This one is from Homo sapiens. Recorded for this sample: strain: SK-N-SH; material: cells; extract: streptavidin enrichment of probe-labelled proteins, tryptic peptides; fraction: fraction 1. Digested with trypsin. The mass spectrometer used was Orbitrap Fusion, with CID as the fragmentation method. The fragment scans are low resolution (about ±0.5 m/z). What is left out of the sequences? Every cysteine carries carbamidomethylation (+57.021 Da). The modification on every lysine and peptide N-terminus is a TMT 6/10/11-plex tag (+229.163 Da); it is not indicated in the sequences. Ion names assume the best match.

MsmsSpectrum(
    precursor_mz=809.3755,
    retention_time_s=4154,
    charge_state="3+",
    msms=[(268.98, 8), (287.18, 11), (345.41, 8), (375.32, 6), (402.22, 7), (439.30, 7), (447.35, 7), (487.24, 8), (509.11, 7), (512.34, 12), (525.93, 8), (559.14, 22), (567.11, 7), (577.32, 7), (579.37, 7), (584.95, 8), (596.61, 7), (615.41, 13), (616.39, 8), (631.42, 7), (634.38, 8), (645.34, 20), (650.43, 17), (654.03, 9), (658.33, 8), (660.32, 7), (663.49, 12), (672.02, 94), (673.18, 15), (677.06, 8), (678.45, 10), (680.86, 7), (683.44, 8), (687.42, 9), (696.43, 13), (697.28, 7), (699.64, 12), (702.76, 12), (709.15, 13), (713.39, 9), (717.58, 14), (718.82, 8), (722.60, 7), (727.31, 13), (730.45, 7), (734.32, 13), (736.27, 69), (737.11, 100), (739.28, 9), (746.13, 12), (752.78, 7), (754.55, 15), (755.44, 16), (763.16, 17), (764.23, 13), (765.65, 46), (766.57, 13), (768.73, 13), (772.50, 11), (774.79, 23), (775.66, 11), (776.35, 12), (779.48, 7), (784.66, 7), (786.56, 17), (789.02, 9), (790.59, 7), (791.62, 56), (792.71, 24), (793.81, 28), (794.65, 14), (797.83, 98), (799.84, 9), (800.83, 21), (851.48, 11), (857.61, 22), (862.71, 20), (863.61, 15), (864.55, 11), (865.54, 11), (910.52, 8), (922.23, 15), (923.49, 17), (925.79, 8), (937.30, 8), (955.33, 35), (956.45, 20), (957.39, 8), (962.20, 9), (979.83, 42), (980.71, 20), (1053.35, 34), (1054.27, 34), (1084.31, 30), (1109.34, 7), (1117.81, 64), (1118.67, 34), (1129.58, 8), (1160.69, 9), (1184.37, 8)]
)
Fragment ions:
| m/z | ion |
|---|---|
| 615.41 | b8(2+) |
| 672.02 | b9(2+) |
| 713.39 | y6 |
| 736.27 | b10(2+) |
| 857.61 | b13(2+) |
| 922.23 | b14(2+) |
| 955.33 | y9 |
| 956.45 | y9 M+1 |
| 979.83 | b15(2+) |
| 1053.35 | b16(2+) |
| 1084.31 | y10 |
| 1117.81 | b17(2+) |
Proposed sequence: EIETYHNLLEGGQEDFESS (firm)
Modified residues: only the fixed ones | Formula: C102[13C]4H157N24[15N]O40 | Precursor error: -3.2 ppm | Matched intensity: 26% | Protein: Keratin, type I cytoskeletal 9 (KRT9, P35527) | Location: 450-468 | Taxon: Homo sapiens | Precursor neutral mass: 2425.105 Da | Specificity: one end was not made by the enzyme